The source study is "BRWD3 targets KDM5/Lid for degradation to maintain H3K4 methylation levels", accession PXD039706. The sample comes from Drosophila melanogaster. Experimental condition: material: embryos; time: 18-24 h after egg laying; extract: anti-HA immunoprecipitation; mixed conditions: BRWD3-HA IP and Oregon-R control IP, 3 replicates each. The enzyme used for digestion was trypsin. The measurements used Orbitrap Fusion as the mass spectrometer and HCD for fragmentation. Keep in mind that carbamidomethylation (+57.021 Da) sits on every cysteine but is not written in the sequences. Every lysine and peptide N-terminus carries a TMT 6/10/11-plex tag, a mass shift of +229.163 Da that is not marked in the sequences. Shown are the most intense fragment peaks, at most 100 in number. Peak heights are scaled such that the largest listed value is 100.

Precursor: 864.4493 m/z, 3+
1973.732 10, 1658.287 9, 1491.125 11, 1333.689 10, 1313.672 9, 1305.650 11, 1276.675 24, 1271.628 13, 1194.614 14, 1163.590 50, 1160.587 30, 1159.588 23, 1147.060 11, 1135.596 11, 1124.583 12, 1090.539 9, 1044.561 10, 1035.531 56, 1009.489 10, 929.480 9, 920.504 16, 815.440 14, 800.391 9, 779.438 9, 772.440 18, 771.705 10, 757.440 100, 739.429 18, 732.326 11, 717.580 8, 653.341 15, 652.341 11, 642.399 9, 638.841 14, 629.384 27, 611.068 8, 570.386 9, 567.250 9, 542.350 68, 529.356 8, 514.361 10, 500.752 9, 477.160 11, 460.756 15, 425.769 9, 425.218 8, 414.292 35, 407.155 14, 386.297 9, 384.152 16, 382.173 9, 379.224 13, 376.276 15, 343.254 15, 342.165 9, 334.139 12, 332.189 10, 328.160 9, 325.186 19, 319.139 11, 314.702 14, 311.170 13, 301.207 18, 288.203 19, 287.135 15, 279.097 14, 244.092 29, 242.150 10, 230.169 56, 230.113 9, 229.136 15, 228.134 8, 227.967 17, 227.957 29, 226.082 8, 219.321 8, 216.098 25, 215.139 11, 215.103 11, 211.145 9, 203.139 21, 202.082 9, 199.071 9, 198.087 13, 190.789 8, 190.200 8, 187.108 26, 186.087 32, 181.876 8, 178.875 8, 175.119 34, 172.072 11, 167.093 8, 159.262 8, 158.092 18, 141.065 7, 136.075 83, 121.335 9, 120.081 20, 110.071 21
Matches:
1. AIQSQYDQLGGSSQAINGGVANAL | 90%
Mods: only the fixed ones; Chemical formula: C107[13C]4H180N31[15N]O39; Theoretical neutral mass: 2590.3190 Da; Error: +2.7 ppm; Matched intensity: 39%; From protein: FI07246p (TwdlN, Q9VBD5); Location: 253-276; Protein's organism: Drosophila melanogaster; Neutral mass: 2590.326 Da; Peptide ends: one end was not made by the enzyme
Fragment assignments: 136.08 -> imm. Y, 202.08 -> GGS internal, 203.14 -> y2, 228.13 -> LGG internal, 230.17 -> cleaved tag, 287.14 -> SQA internal, 301.21 -> b1, 328.16 -> NGGV internal, 386.30 -> a2, 407.16 -> QYD internal, 414.29 -> b2, 542.35 -> b3, 629.38 -> b4, 739.43 -> b5-18, 757.44 -> b5, 920.50 -> b6, 1035.53 -> b7, 1135.60 -> a8, 1163.59 -> b8, 1276.68 -> b9, 1333.69 -> b10